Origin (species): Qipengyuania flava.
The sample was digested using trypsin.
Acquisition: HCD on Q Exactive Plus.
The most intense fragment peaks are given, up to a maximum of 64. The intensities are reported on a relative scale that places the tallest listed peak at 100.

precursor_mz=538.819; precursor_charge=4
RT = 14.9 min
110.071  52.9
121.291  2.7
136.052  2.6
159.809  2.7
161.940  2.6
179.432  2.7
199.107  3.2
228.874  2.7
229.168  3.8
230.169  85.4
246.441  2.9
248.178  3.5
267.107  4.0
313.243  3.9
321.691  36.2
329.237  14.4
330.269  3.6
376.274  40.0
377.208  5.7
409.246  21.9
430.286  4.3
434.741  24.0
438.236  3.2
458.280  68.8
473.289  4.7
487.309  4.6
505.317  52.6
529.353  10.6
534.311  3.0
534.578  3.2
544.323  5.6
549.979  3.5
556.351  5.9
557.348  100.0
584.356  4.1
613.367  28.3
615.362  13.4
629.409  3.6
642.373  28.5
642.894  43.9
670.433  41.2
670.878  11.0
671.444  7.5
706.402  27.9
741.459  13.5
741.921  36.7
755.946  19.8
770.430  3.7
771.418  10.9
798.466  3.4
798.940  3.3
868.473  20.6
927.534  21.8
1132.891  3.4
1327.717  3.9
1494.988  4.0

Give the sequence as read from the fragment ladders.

The precursor at m/z 538.819, charge 4+, has a neutral mass of 2151.247 Da.

y series, read from the C-terminus, beginning at water plus a proton (19.018):
y1 376.274: +357.256 = K(+229.16)
y2 505.317: +129.043 = E
y3 642.373: +137.056 = H
y4 771.418: +129.045 = E
y5 868.473: +97.055 = P
Gap from the last y ion to MH+: 1283.78 = unidentified residues

In the b series, reading runs from the N-terminus and begins at a proton (1.007):
b1 329.237: +328.230 = V with the terminal +229.16
b2 458.280: +129.043 = E
b3 557.348: +99.068 = V
b4 670.433: +113.085 = L/I
b5 741.459: +71.026 = A
b 927.534: +186.075 = tentatively W, or A + D, or E + G, order unknown

b 927.534 plus y 868.473 differs from the neutral mass plus two protons by 357.25 = K(+229.16)

These steps get as far as (+229.16)-VEVLA<gap 186.075>K(+229.16)PEHEK(+229.16), leaving the gaps open. Leu and Ile weigh the same, so both are written L.

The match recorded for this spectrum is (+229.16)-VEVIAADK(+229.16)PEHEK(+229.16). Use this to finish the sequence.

- AD: calculated 186.064, observed 186.075
Its calculated mass is 2151.251 Da, and the precursor gives 2151.247.

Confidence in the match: very strong, 99%
Ions assigned:
y1 376.27
y2 505.32
y3 642.37
y3 2+ 321.69
y4 771.42
y5 868.47
y5 2+ 434.74
y6 2+ 613.37
y6 3+ 409.25
y7 2+ 670.88
y8 2+ 706.40
y9 2+ 741.92
y10 2+ 798.47
b1 329.24
b2 458.28
b3 557.35
b4 670.43
b5 741.46
b7 927.53
b8 2+ 642.89
b10 2+ 755.95
b11 3+ 549.98
y2-H2O 487.31
y4-H2O 2+ 377.21
a2 430.29
a3 529.35
prec-H2O 4+ 534.31
internal-EH 267.11
internal-DK(+229.16) 473.29
internal-K(+229.16)PE 584.36
internal-AADK(+229.16) 615.36
immonium H 110.07
cleaved tag 230.17